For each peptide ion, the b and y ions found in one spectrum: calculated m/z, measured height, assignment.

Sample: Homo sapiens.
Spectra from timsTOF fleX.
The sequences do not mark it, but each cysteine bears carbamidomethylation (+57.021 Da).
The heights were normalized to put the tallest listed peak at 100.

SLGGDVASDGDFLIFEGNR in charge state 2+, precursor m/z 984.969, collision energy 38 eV
475.226 63 y4
600.299 44 b7
622.294 51 y5
735.378 73 y6
802.358 100 b9
848.462 47 y7
995.531 28 y8
1121.475 31 b12
1167.579 57 y10

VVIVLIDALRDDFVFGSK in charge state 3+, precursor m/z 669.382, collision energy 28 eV
312.228 72 b3
411.297 78 b4
524.381 30 b5
741.883 92 y13 2+
798.425 40 y14 2+
847.959 91 y15 2+
904.501 100 y16 2+
954.035 77 y17 2+
1070.526 36 y9

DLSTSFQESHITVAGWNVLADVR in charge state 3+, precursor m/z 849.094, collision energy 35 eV
229.118 22 b2
316.150 69 b3
460.251 74 y4
486.767 77 y8 2+
504.230 50 b5
515.277 75 y9 2+
550.796 51 y10 2+
573.336 78 y5
600.330 18 y11 2+
672.404 56 y6
673.815 100 b12 2+
723.349 71 b13 2+
786.447 82 y7
787.378 70 b15 2+
819.442 22 y15 2+
883.963 41 y16 2+
937.439 57 b17 2+
947.992 45 y17 2+
972.526 48 y8
986.974 65 b18 2+
1021.526 25 y18 2+
1029.548 33 y9
1065.042 45 y19 2+
1100.585 22 y10
1115.566 40 y20 2+
1159.082 87 y21 2+
1245.575 66 b11
1346.622 19 b12
1413.785 48 y13

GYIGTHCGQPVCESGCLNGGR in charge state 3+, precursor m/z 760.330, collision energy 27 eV
289.162 22 y3
487.711 47 b9 2+
492.245 48 b5
516.289 22 y5
555.227 57 y10 2+
585.772 68 b11 2+
653.287 100 y12 2+
676.320 50 y6
730.308 44 b13 2+
733.341 67 y7
745.827 66 y14 2+
820.373 36 y8
944.896 63 y17 2+
949.416 8 y9
973.407 45 y18 2+
974.415 27 b9
1029.949 51 y19 2+
1109.446 42 y10
1170.536 74 b11

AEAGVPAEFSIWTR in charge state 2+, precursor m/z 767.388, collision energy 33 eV
272.124 14 b3
276.167 12 y2
329.146 13 b4
428.214 37 b5
462.246 9 y3
525.267 20 b6
575.330 4 y4
596.304 5 b7
662.362 19 y5
725.346 8 b8
809.430 5 y6
872.415 6 b9
938.473 8 y7
959.447 7 b10
1009.510 13 y8
1106.563 100 y9
1205.631 7 y10
1258.610 7 b12
1262.653 6 y11

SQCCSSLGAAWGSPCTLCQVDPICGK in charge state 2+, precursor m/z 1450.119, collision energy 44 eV
574.302 53 y5
623.191 100 b5
689.329 28 y6
951.366 57 b9
1076.486 42 y9
1449.589 54 b14
1450.649 76 y12

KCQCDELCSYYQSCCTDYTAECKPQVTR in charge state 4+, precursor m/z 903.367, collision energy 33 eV
591.223 100 b9 2+
672.755 50 b10 2+
754.286 54 b11 2+
784.872 72 y13 2+
818.315 80 b12 2+
864.888 67 y14 2+
944.903 65 y15 2+
988.419 58 y16 2+
1052.448 24 y17 2+
1094.406 58 b8
1133.980 72 y18 2+
1215.512 32 y19 2+
1339.043 42 y21 2+
1344.502 53 b10